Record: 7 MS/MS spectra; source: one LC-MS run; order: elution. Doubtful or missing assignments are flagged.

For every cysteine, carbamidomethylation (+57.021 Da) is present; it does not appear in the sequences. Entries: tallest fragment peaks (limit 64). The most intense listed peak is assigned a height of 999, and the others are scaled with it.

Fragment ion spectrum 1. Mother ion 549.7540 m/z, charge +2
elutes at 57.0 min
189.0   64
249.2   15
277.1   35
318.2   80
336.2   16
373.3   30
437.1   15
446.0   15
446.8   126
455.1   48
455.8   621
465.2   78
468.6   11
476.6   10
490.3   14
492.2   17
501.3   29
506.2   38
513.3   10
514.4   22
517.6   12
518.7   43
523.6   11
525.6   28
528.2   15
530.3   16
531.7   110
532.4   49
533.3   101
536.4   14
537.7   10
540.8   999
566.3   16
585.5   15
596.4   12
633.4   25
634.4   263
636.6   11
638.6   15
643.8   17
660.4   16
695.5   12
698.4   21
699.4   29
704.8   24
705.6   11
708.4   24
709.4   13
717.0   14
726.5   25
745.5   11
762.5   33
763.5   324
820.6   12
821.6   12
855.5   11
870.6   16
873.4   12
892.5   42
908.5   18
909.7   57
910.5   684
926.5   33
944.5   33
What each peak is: 189.0 is b2; 318.2 is b3-H2O; 373.3 is y3; 446.8 is y7-H2O²⁺; 455.8 is y7²⁺; 465.2 is b4; 506.2 is y8²⁺; 533.3 is y4; 540.8 is precursor-H2O²⁺; 634.4 is y5; 698.4 is a6; 708.4 is b6-H2O; 709.4 is b6-H2O isotope; 726.5 is b6; 763.5 is y6; 892.5 is y7-H2O; 910.5 is y7; 926.5 is b8-H2O; 944.5 is b8
Rank 1: STFETCFAK(+8.01) (confidence 99%)

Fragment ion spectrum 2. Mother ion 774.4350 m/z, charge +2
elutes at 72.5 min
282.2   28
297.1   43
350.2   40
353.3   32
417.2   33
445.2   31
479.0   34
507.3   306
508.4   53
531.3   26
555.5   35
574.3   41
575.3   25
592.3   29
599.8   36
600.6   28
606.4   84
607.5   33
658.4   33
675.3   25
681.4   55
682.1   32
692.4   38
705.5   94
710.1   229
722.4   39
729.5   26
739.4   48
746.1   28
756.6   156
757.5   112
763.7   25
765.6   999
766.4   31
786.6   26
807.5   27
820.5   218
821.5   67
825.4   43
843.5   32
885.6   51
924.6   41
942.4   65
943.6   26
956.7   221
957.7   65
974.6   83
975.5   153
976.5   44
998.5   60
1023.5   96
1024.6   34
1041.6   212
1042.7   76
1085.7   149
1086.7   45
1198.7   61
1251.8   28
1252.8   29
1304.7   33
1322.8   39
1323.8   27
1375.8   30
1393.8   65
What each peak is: 297.1 is y3; 350.2 is b3; 353.3 is y7²⁺; 445.2 is b4-H2O; 507.3 is y5; 508.4 is y5 isotope; 574.3 is b5-H2O; 592.3 is b5; 606.4 is y6; 607.5 is y6 isotope; 681.4 is y12²⁺; 705.5 is y7; 710.1 is y13²⁺; 765.6 is precursor-H2O²⁺; 820.5 is y8; 821.5 is y8 isotope; 825.4 is b7-H2O; 843.5 is b7; 924.6 is b8-H2O; 942.4 is b8; 943.6 is b8 isotope; 956.7 is y9; 957.7 is y9 isotope; 1023.5 is b9-H2O; 1041.6 is b9; 1042.7 is b9 isotope; 1085.7 is y10; 1086.7 is y10 isotope; 1198.7 is y11; 1251.8 is b11; 1304.7 is b12-H2O; 1322.8 is b12; 1323.8 is b12 isotope; 1375.8 is b13-H2O; 1393.8 is b13
Rank 1: EGYLEK(+8.01)DVVPIAAK(+8.01) (confidence 99%)

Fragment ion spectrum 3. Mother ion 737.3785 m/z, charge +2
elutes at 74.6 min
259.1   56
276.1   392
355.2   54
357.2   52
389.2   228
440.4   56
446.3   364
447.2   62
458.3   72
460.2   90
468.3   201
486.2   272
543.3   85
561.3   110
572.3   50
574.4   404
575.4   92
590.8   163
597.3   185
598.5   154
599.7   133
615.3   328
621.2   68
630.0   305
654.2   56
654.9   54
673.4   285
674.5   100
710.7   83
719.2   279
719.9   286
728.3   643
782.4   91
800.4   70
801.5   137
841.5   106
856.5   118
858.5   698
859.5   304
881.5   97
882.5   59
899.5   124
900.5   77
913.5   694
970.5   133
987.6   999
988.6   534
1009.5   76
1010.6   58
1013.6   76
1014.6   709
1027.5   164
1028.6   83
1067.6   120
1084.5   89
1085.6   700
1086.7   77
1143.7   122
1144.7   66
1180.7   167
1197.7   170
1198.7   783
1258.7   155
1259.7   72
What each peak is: 259.1 is y2-NH3; 276.1 is y2; 389.2 is y3; 446.3 is y4; 447.2 is y4 isotope; 458.3 is a5; 468.3 is b5-H2O; 486.2 is b5; 572.3 is y11²⁺; 574.4 is y5; 575.4 is y5 isotope; 597.3 is b6-H2O; 615.3 is b6; 630.0 is y12²⁺; 654.2 is b7-H2O; 673.4 is y6; 674.5 is y6 isotope; 728.3 is precursor-H2O²⁺; 782.4 is b8-H2O; 800.4 is b8; 801.5 is y7; 841.5 is y8-NH3; 858.5 is y8; 859.5 is y8 isotope; 881.5 is b9-H2O; 899.5 is b9; 900.5 is b9 isotope; 970.5 is y9-NH3; 987.6 is y9; 988.6 is y9 isotope; 1009.5 is b10-H2O; 1027.5 is b10; 1028.6 is b10 isotope; 1067.6 is b11-NH3; 1084.5 is b11; 1143.7 is y11; 1144.7 is y11 isotope; 1180.7 is b12-NH3; 1197.7 is b12; 1258.7 is y12; 1259.7 is y12 isotope
Rank 1: TLDGVEGQVQGITR at M+1 (confidence 90%)

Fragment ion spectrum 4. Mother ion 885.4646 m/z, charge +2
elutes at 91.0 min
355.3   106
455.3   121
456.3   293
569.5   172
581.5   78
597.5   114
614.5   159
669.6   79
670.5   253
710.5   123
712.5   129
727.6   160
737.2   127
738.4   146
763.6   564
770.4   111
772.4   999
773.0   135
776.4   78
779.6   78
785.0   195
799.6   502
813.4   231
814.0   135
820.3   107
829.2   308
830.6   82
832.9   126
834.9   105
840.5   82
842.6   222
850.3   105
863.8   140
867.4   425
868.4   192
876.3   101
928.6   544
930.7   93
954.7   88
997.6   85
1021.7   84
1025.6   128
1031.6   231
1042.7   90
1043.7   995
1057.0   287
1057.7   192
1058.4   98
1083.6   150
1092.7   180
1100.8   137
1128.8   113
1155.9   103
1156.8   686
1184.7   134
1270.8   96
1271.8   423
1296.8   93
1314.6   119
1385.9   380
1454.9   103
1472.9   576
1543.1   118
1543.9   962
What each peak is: 355.3 is y3; 456.3 is y4; 569.5 is y5; 597.5 is b6-NH3; 614.5 is b6; 670.5 is y6; 710.5 is b7-NH3; 727.6 is b7; 737.2 is y13²⁺; 763.6 is y14-H2O²⁺; 772.4 is y14²⁺; 799.6 is y7; 829.2 is y15²⁺; 842.6 is b8; 928.6 is y8; 954.7 is b9-NH3; 1025.6 is y9-H2O; 1043.7 is y9; 1083.6 is b10-NH3; 1156.8 is y10; 1184.7 is b11-NH3; 1271.8 is y11; 1296.8 is b12-H2O; 1385.9 is y12; 1454.9 is y13-H2O; 1472.9 is y13; 1543.9 is y14
Rank 1: IIASNDLDEETITSLK(+8.01) (confidence 99%)

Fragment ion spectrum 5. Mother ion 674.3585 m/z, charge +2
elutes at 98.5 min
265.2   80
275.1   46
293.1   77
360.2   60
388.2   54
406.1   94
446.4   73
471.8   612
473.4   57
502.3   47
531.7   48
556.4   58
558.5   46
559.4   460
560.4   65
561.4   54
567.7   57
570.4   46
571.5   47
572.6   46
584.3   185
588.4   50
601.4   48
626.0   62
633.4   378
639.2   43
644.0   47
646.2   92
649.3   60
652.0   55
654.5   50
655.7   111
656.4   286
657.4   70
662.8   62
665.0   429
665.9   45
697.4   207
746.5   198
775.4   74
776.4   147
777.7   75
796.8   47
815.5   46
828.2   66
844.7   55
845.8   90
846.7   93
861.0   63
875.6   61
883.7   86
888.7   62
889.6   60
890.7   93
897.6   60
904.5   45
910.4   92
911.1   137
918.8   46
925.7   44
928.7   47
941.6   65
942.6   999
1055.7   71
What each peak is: 265.2 is a2; 275.1 is b2-H2O; 293.1 is b2; 388.2 is b3-H2O; 406.1 is b3; 471.8 is y8²⁺; 502.3 is y4; 584.3 is b5-H2O; 633.4 is y5; 665.0 is precursor-H2O²⁺; 697.4 is b6-H2O; 746.5 is y6; 845.8 is y7; 846.7 is b7; 925.7 is y8-NH3; 942.6 is y8; 1055.7 is y9
Rank 1: EYIPVIMYSPK(+8.01) (confidence 99%)

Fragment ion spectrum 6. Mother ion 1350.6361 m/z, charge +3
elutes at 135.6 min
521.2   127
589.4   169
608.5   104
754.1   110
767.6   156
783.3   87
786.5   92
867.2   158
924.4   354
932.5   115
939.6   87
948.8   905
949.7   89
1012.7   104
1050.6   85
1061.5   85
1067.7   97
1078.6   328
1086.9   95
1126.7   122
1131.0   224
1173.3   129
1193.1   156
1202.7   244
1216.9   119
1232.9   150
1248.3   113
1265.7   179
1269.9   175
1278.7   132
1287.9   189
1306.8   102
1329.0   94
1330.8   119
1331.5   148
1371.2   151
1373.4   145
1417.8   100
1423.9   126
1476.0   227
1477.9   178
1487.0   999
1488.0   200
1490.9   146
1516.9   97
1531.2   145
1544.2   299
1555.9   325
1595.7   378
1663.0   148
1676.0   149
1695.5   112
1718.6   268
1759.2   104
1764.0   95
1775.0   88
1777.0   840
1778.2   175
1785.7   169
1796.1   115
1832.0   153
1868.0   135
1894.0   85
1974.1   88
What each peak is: 948.8 is y18²⁺; 1012.7 is b20²⁺; 1050.6 is a10; 1061.5 is b10-NH3; 1067.7 is y10-H2O; 1078.6 is b10; 1126.7 is b22²⁺; 1248.3 is b24²⁺; 1330.8 is y25²⁺; 1423.9 is b28-H2O²⁺; 1477.9 is y29-H2O²⁺ or b15; 1487.0 is y29²⁺; 1544.2 is y30²⁺; 1555.9 is y15; 1775.0 is b34²⁺; 1777.0 is b18-H2O; 1894.0 is b37-H2O²⁺
Rank 1: ESN(+0.98)GQVNAYNPSGASGLFQTMPGWGPTNTVDQQINAAVK (confidence 45%) / ESNGQVNAYN(+0.98)PSGASGLFQTMPGWGPTNTVDQQINAAVK (confidence 5%)

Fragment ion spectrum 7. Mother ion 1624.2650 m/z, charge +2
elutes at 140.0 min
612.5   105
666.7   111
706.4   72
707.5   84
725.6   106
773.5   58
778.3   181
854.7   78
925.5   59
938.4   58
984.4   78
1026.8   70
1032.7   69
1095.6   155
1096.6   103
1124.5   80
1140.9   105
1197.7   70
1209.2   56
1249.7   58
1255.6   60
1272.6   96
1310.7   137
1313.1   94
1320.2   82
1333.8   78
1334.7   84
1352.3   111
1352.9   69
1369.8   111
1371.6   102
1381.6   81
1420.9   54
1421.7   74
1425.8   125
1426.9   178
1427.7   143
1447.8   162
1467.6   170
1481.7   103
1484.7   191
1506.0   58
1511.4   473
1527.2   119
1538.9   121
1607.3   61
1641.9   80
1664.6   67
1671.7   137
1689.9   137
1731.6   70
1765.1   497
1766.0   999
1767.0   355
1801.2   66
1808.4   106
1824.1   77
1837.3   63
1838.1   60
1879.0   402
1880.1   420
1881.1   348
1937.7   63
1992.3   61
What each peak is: 612.5 is y6; 706.4 is b6; 707.5 is y7-H2O; 725.6 is y7; 854.7 is y8; 925.5 is y9; 1095.6 is y11; 1096.6 is y11 isotope; 1310.7 is y13; 1369.8 is b12; 1425.8 is y14; 1538.9 is y15; 1765.1 is y17; 1879.0 is y18; 1880.1 is y18 isotope; 1937.7 is b17; 1992.3 is y19
Rank 1: GDEQYIFGDCAINPELDSQGLAEIAVESAK(+8.01) (confidence 90%)

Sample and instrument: In terms of species, the sample is from Staphylococcus aureus subsp. aureus str. Newman. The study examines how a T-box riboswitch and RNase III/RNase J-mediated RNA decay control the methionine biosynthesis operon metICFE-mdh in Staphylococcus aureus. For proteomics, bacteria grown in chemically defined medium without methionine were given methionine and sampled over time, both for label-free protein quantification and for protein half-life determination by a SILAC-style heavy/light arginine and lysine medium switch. Proteolysis: trypsin. Fragmentation method: CID. Low-resolution MS/MS; allow 0.5 m/z on fragment masses.